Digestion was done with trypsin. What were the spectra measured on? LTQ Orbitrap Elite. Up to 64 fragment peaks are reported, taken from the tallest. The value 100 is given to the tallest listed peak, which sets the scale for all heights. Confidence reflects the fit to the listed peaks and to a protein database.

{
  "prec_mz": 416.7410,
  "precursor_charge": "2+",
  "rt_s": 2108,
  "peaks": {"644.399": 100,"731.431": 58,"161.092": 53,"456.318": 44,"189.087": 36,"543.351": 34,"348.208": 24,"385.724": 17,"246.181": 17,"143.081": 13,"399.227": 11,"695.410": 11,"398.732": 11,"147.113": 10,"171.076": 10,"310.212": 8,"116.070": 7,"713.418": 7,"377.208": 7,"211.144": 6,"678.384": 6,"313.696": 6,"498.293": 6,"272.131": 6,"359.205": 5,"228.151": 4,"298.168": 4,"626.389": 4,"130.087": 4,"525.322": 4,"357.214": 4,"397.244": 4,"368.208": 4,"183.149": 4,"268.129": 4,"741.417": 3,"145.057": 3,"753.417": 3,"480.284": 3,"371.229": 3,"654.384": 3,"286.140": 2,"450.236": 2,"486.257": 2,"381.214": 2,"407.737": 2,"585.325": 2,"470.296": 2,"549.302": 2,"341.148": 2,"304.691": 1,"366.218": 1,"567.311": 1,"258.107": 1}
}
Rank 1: TSTSPIVK
How sure: high, 95%
Mods: none | Matched intensity: 72% | Order not shown by the fragments: P5-I6
Fragment ions: y1-NH3 at 130.087, y1 at 147.113, a2 at 161.092, b2-H2O at 171.076, internal PI-CO at 183.149, b2 at 189.087, internal PI at 211.144, y2 at 246.181, internal TSP-H2O at 268.129, internal TSP at 286.140, internal PIV at 310.212, y6-H2O++ at 313.696, y7-H2O++ at 357.214, y7++ at 366.218, internal SPIV at 397.244, internal TSPI at 399.227, p-H2O++ at 407.737, y4 at 456.318, y5 at 543.351, y6-H2O at 626.389, y6 at 644.399, y7-H2O at 713.418, y7 at 731.431